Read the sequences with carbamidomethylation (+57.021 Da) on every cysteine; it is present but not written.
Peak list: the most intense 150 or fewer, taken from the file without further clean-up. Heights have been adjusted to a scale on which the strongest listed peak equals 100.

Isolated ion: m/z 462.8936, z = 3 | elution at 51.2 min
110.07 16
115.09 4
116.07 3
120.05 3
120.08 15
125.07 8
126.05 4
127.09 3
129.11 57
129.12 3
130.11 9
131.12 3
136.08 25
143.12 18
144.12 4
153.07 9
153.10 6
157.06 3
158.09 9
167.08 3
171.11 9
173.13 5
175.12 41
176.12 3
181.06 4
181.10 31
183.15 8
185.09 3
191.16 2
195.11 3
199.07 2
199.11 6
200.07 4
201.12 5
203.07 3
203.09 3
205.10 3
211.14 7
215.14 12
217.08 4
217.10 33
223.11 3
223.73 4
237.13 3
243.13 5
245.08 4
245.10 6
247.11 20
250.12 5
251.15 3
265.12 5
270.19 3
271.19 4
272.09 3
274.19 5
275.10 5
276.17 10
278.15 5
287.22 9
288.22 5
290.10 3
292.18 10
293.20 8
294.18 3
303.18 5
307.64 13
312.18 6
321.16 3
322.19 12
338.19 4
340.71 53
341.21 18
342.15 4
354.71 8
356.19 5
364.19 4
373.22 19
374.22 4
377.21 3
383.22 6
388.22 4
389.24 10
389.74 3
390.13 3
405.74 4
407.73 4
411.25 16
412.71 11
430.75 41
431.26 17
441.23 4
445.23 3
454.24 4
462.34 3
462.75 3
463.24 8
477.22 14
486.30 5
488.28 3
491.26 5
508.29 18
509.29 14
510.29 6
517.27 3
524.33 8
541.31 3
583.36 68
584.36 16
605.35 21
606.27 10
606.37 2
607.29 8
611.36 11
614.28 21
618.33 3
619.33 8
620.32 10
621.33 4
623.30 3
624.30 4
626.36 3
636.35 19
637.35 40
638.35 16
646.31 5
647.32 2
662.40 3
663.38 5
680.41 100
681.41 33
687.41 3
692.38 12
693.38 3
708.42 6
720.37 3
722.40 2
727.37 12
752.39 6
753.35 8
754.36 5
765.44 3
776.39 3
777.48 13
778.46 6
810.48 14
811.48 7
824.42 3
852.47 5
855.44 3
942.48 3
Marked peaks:
175.12  y1 +R
274.19  y2 +V
411.25  y3 +H
508.29  y4 +P
605.35  y5 +P
303.18  y5^2+
692.38  y6 +S
855.44  y7 +Y
942.48  y8 +S
243.13  b2 +LE
158.09  y1-NH3
338.19  y6-NH3^2+
215.14  a2
110.07  immonium H
136.08  immonium Y
176.12  y1 M+1
693.38  y6 M+1
Sequence: LESDSYSPPHVR
Est. probability: 99%
Modified residues: none; Calculated monoisotopic mass: 1385.6575 Da; Intensity explained: 14%; Cleavages seen: 9 of 11; Protein match: Ral GTPase-activating protein subunit beta (RALGAPB, Q86X10); Residues: 1447-1458; Species: Homo sapiens; Stretches of unproven order: L1-E2, S3-D4
Probable second peptide in the scan: M(ox)PPPLPTR [z=2] - y2 276.17, b3 342.15, y3 373.22, y4 486.30, y5 583.36, y6 680.41

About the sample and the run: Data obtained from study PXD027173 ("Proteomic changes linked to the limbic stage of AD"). Sample species: Homo sapiens. The sample: material: brain tissue, entorhinal cortex; clinical group: Alzheimer's disease (Braak stage III-IV); extract: NAS-d3 chemical acetylation, unenriched peptides (global proteome and acetylome). Digestion of the proteins employed trypsin. Which instrument and fragmentation? Q Exactive HF and HCD.